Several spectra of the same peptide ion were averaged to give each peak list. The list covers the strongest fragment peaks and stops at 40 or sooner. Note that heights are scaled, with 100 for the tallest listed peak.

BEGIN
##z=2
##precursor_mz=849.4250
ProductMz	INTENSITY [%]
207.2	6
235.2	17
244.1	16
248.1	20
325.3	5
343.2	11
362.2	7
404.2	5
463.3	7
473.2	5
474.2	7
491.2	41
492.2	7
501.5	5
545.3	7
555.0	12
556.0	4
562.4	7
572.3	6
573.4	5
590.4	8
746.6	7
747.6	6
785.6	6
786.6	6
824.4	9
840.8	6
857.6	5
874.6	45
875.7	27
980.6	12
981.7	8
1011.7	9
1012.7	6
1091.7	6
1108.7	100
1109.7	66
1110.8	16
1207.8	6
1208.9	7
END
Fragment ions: 248.1 is b2, 362.2 is b3, 463.3 is a4, 473.2 is b4-H2O, 474.2 is b4-NH3, 491.2 is b4, 492.2 is b4+i, 501.5 is y4, 555.0 is y9^2, 562.4 is a5, 572.3 is b5-H2O, 590.4 is b5, 824.4 is b7, 857.6 is y7-NH3, 874.6 is y7, 875.7 is y7+i, 1011.7 is y8, 1012.7 is y8+i, 1091.7 is y9-NH3, 1108.7 is y9, 1109.7 is y9+i, 1207.8 is y10
Hits:
1) SC[Carbamidomethyl]NEVPHPLYRPTK	95%
PTMs: carbamidomethylation on C2; Chemical formula: C74H116N22O22S; Order not shown by the fragments: S1-C2, P8-Y10, R11-K14

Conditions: Species sampled: Zea mays. Which fragmentation method? HCD. Fragment masses are of low resolution, good to about 0.5 m/z.